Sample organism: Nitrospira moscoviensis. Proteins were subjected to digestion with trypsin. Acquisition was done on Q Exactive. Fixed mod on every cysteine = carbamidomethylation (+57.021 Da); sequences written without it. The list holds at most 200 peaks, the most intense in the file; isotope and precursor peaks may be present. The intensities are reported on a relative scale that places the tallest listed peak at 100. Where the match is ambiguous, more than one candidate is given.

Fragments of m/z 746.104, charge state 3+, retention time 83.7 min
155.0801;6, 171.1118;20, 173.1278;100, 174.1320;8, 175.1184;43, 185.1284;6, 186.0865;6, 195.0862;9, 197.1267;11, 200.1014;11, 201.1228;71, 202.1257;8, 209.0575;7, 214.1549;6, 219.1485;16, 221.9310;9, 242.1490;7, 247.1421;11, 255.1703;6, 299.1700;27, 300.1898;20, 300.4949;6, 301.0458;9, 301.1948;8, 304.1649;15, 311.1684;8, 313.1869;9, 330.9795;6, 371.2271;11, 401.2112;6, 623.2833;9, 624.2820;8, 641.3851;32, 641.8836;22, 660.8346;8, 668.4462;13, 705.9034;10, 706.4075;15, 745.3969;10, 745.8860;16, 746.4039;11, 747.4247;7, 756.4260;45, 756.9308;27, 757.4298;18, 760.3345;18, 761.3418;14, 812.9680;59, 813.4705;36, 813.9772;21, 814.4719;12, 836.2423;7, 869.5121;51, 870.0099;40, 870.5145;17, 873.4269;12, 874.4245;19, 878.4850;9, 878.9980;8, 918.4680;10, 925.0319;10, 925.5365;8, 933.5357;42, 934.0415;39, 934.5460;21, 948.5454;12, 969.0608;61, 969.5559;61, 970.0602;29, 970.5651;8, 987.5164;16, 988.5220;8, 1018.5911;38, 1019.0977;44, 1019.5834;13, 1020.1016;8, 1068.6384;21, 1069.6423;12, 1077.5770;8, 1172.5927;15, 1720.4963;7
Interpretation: SIVAQLLTEGRPTTTPVAIIR (confident)
Modifications: none
Elemental formula: C99H174N28O30
Monoisotopic mass: 2235.2951 Da
Bonds covered: 11 of 20
Organism: Nitrospira moscoviensis
Precursor neutral mass: 2235.290 Da
Peak assignments:
171.1118 internal-VA
173.1278 a2
174.1320 a2 isotope
175.1184 y1
185.1284 internal-AI
197.1267 internal-PV
200.1014 internal-AQ
201.1228 b2
202.1257 b2 isotope
214.1549 internal-QL-CO
242.1490 internal-QL
299.1700 internal-VAQ
300.1898 b3
301.1948 b3 isotope
313.1869 internal-AQL
371.2271 b4
641.3851 y12++
641.8836 y12++ isotope
668.4462 y6
705.9034 y13++
706.4075 y13++ isotope
756.4260 y14++
756.9308 y14++ isotope
757.4298 y14++ 2nd isotope
812.9680 y15++
813.4705 y15++ isotope
813.9772 y15++ 2nd isotope
814.4719 y15++ 3rd isotope
869.5121 y16++
870.0099 y16++ isotope
870.5145 y16++ 2nd isotope
925.0319 y17-NH3++
925.5365 y17-NH3++ isotope
933.5357 y17++
934.0415 y17++ isotope
934.5460 y17++ 2nd isotope
969.0608 y18++
969.5559 y18++ isotope
970.0602 y18++ 2nd isotope
970.5651 y18++ 3rd isotope
1018.5911 y19++
1019.0977 y19++ isotope
1068.6384 y10
1069.6423 y10 isotope